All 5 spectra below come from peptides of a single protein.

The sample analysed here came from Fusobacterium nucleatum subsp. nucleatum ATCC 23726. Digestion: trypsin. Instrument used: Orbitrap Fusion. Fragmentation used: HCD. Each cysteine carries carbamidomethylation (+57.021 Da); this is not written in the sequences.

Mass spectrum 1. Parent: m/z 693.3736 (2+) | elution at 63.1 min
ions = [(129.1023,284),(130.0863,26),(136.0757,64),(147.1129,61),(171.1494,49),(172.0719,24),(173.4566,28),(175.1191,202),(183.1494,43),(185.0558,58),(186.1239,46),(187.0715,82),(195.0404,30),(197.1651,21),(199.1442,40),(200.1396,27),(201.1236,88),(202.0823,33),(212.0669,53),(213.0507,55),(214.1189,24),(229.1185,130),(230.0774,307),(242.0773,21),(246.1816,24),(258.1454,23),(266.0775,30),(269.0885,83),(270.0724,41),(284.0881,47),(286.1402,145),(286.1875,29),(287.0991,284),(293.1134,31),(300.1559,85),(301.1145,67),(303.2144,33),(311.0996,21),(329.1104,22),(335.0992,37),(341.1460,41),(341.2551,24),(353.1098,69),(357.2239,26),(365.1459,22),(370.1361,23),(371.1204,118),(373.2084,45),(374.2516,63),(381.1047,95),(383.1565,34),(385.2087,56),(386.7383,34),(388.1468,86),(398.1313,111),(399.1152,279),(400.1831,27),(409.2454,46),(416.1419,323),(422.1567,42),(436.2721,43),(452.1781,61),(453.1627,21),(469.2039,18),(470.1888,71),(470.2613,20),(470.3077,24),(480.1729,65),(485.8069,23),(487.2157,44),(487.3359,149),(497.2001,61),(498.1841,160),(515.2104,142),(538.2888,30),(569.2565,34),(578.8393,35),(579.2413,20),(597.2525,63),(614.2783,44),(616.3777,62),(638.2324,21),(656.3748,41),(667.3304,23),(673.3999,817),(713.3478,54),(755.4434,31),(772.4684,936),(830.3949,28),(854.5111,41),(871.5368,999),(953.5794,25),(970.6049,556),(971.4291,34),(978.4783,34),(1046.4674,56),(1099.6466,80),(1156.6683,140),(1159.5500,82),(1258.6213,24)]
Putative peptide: DNGEVVVGEIAKR (prob. 99%)
Assigned peaks: 871.5368: y8; 772.4684: y7; 673.3999: y6; 970.6049: y9; 416.1419: b4; 230.0774: b2; 287.0991: b3; 399.1152: b4-17; 175.1191: y1; 498.1841: b5-17; 487.3359: y4; 286.1402: int(GEV); 515.2104: b5; 1156.6683: y11; 229.1185: int(EV); 398.1313: b4-18; 201.1236: int(EV-28); 388.1468: a4; 300.1559: int(GEI); 269.0885: b3-18; 187.0715: int(GE); 1099.6466: y10; 301.1145: int(NGE); 374.2516: y3; 597.2525: b6-17; 616.3777: y5; 497.2001: b5-18; 385.2087: int(GEVV); 213.0507: b2-17; 713.3478: b7; 212.0669: b2-18; 171.1494: int(VV-28); 487.2157: a5; 614.2783: b6; 436.2721: y8(2+); 656.3748: y6-17; 854.5111: y8-17; 270.0724: b3-17; 199.1442: int(VV); 578.8393: y11(2+); 386.7383: y7(2+); 303.2144: y2; 202.0823: a2; 755.4434: y7-17; 286.1875: y2-17; 400.1831: int(NGEV); 200.1396: int(AK); 357.2239: y3-17; 953.5794: y9-17; 470.3077: y4-17; 172.0719: int(NG); 485.8069: y9(2+)
Likely co-fragmented peptide: KVISEYEEYVK/2 at m/z 693.86, with 147.1129: y1; 246.1816: y2; 341.2551: b3; 409.2454: y3; 538.2888: y4; 667.3304: y5; 830.3949: y6; 978.4783: b8; 1046.4674: y8; 1159.5500: y9; 1258.6213: y10

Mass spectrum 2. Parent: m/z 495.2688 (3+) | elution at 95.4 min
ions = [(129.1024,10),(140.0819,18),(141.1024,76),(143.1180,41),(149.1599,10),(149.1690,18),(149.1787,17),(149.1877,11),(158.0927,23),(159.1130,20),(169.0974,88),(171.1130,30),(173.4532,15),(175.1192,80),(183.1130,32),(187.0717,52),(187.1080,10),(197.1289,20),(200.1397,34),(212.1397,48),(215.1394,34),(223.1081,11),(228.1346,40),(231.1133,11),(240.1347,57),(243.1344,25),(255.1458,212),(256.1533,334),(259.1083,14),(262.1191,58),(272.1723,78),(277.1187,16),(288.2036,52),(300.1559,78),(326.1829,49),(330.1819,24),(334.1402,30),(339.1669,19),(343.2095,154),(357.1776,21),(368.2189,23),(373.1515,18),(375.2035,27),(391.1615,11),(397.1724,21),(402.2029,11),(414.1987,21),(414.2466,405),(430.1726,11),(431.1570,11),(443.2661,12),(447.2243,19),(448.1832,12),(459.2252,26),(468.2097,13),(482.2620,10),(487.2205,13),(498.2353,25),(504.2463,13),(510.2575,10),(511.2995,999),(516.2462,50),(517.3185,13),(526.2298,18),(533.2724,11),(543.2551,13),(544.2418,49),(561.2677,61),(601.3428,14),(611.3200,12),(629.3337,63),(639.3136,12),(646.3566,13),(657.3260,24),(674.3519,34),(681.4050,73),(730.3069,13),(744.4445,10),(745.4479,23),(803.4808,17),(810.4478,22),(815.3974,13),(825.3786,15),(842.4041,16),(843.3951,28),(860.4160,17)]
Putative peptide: LGEFNLEGIPAAPR (prob. 99%)
Assigned peaks: 511.2995: y5; 414.2466: y4; 256.1533: y5(2+); 255.1458: y2-17; 343.2095: y3; 169.0974: int(PA); 175.1192: y1; 272.1723: y2; 300.1559: b3; 141.1024: int(PA-28); 681.4050: y7; 561.2677: b5; 262.1191: int(FN); 240.1347: int(PAA); 187.0717: int(GE); 326.1829: y3-17; 544.2418: b5-17; 143.1180: a2; 228.1346: int(NL); 200.1397: int(NL-28); 215.1394: int(LE-28); 674.3519: b6; 334.1402: int(GEF); 171.1130: b2; 843.3951: b8-17; 375.2035: int(FNL); 243.1344: int(LE); 657.3260: b6-17; 158.0927: y1-17; 810.4478: y8; 414.1987: int(NLEG); 357.1776: int(NLE); 447.2243: b4; 339.1669: int(NLE-18); 373.1515: int(EFN-18); 860.4160: b8; 277.1187: int(EF); 842.4041: b8-18; 259.1083: int(EF-18); 504.2463: int(EFNL); 543.2551: b5-18; 646.3566: a6; 448.1832: int(GEFN); 533.2724: a5; 391.1615: int(EFN)

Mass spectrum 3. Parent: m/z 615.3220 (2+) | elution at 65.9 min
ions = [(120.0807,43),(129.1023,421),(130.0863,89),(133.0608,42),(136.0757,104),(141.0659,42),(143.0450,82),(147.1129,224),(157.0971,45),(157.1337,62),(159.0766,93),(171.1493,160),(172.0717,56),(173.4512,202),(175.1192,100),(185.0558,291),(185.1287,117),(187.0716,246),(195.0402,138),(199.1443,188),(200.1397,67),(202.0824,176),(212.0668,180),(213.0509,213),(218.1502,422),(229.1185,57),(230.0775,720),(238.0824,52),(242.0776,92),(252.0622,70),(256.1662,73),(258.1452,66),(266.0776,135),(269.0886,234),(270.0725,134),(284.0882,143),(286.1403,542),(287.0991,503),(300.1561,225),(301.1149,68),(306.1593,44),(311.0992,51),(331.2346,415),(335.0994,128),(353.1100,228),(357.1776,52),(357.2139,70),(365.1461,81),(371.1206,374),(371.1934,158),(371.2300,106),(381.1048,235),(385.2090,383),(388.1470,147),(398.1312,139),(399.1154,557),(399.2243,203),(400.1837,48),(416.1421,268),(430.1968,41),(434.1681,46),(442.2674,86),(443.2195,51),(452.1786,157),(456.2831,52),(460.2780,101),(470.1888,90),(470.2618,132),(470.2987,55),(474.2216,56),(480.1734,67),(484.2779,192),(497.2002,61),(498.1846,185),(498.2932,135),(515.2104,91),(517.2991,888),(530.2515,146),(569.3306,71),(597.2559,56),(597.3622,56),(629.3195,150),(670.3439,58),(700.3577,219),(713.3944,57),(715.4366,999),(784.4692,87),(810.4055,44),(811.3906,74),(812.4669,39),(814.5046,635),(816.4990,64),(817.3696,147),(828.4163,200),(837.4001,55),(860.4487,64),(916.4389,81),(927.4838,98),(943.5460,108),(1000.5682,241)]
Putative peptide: DNGEVVVGEIAK (prob. 99%)
Assigned peaks: 715.4366: y7; 517.2991: y5; 230.0775: b2; 814.5046: y8; 399.1154: b4-17; 286.1403: int(GEV); 287.0991: b3; 218.1502: y2; 129.1023: y1-18; 331.2346: y3; 385.2090: int(GEVV); 416.1421: b4; 187.0716: int(GE); 1000.5682: y10; 269.0886: b3-18; 300.1561: int(GEI); 147.1129: y1; 213.0509: b2-17; 399.2243: int(VGEI); 199.1443: int(VV); 498.1846: b5-17; 212.0668: b2-18; 202.0824: a2; 171.1493: int(VV-28); 371.1934: int(GEIA); 388.1470: a4; 398.1312: b4-18; 270.0725: b3-17; 185.1287: int(IA); 943.5460: y9; 460.2780: y4; 159.0766: int(GE-28); 515.2104: b5; 130.0863: y1-17; 442.2674: y4-18; 256.1662: int(VVG); 301.1149: int(NGE); 200.1397: y2-18; 157.1337: int(IA-28); 497.2002: b5-18; 229.1185: int(EV); 597.2559: b6-17; 172.0717: int(NG); 400.1837: int(NGEV); 157.0971: int(VG)

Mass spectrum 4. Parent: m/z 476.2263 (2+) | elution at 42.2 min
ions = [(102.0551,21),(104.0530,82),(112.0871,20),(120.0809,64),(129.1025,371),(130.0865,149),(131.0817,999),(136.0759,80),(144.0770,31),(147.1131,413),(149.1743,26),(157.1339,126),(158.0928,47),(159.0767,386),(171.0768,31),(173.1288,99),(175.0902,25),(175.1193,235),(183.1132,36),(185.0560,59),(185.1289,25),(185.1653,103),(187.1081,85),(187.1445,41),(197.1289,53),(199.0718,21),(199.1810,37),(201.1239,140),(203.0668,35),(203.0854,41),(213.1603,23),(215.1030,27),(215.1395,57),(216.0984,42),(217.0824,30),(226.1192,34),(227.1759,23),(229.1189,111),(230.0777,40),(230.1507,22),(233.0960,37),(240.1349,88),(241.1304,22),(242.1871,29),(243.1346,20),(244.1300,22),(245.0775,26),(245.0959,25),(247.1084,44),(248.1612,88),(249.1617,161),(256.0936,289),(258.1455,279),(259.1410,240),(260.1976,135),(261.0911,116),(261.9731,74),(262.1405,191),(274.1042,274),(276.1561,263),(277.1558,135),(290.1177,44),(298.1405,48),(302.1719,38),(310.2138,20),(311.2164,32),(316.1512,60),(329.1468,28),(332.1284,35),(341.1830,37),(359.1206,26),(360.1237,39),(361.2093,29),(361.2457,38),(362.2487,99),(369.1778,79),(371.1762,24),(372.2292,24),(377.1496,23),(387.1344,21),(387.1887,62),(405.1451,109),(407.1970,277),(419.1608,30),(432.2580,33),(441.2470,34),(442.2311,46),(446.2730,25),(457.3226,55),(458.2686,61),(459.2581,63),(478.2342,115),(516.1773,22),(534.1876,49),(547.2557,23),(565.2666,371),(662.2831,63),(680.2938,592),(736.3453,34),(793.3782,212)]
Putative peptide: SAIDSAMEK (prob. 99%)
Assigned peaks: 131.0817: a2; 680.2938: y6; 147.1131: y1; 159.0767: b2; 129.1025: y1-18; 565.2666: y5; 256.0936: int(DSA-18); 258.1455: y2-18; 407.1970: y3; 274.1042: int(DSA); 276.1561: y2; 793.3782: y7; 130.0865: y1-17; 201.1239: int(ID-28); 157.1339: int(AI-28); 261.0911: int(ME); 478.2342: y4; 229.1189: int(ID); 405.1451: int(DSAM); 104.0530: M immonium; 369.1778: b4-18; 662.2831: y6-18; 387.1887: b4; 316.1512: int(IDS); 185.0560: int(DS-18); 298.1405: int(IDS-18); 290.1177: int(SAM); 203.0854: int(AM); 233.0960: int(ME-28); 332.1284: int(AME); 203.0668: int(DS); 419.1608: int(SAME); 175.0902: int(AM-28); 185.1289: int(AI); 547.2557: y5-18; 102.0551: E immonium

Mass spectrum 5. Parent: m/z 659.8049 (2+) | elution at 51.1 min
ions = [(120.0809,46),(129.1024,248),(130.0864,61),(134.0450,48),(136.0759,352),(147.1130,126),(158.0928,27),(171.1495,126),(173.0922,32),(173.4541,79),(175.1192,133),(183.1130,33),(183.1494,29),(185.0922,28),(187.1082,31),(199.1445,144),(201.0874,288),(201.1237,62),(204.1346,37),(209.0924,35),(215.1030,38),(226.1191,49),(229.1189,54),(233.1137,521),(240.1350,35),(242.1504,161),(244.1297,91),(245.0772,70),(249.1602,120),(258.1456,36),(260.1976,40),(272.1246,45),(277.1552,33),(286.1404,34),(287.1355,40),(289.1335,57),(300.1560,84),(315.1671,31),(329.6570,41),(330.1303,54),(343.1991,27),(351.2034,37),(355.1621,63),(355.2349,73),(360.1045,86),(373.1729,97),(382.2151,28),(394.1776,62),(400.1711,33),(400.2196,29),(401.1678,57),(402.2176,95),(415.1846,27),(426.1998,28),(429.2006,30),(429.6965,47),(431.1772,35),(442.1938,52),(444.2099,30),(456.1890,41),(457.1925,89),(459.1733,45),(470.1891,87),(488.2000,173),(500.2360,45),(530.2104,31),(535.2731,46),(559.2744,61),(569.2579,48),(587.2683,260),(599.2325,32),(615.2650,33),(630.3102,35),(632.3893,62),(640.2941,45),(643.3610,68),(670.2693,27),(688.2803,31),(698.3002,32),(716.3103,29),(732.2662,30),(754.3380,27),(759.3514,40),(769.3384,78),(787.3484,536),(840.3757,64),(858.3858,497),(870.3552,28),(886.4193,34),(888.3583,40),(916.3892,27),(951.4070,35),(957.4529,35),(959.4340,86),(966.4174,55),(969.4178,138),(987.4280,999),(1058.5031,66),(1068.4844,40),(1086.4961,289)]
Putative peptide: KDEDVAEAEVVD (prob. 99%)
Assigned peaks: 987.4280: b9; 787.3484: b7; 233.1137: y2; 858.3858: b8; 1086.4961: b10; 201.0874: int(AE); 587.2683: b5; 488.2000: b4; 199.1445: int(VV); 969.4178: b9-18; 171.1495: int(VV-28); 373.1729: b3; 244.1297: b2; 470.1891: b4-18; 360.1045: int(DED); 959.4340: a9; 300.1560: int(VAE); 769.3384: b7-18; 245.0772: int(DE); 1058.5031: a10; 840.3757: b8-18; 355.1621: b3-18; 394.1776: b7(2+); 201.1237: int(EV-28); 559.2744: a5; 401.1678: int(AEAE); 229.1189: int(EV); 330.1303: int(EAE); 226.1191: b2-18; 134.0450: y1; 569.2579: b5-18; 429.6965: b8(2+); 272.1246: int(AEA); 459.1733: int(DEDV); 640.2941: b6-18; 329.6570: b6(2+); 1068.4844: b10-18; 759.3514: a7; 215.1030: y2-18; 286.1404: int(DVA); 173.0922: int(AE-28); 429.2006: int(EAEV); 415.1846: int(EDVA)

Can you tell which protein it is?
Chaperone protein DnaK (dnaK, Q8RH05).

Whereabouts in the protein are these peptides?
DNGEVVVGEIAK (44-55), DNGEVVVGEIAKR (44-56), LGEFNLEGIPAAPR (425-438), SAIDSAMEK (553-561), KDEDVAEAEVVD (596-607).

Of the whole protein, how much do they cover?
A total of 48 of 607 residues (8%).